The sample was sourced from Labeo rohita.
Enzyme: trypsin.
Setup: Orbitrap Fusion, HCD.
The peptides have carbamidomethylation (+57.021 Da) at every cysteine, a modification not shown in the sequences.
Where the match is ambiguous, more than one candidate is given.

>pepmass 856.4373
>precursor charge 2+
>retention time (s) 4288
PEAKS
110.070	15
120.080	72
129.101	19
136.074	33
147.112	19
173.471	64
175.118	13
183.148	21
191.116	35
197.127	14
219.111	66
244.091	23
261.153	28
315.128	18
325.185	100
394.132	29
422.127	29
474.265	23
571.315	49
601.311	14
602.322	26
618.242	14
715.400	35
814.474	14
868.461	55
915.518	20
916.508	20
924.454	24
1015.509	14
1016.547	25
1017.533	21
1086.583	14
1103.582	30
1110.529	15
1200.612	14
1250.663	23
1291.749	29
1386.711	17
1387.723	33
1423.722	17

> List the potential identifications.
FAAGDFSTTVIQNVNK [very high, 99%]

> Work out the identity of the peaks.
imm(F) (120.080), y1-H2O (129.101), y1 (147.112), a2 (191.116), b2 (219.111), int. AGD (244.091), y2 (261.153), int. AAGD (315.128), y4 (474.265), y5 (602.322), y6 (715.400), y7 (814.474), y8 (915.518), b11 (1110.529), y11 (1250.663)

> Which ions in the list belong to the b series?
b2 and b11.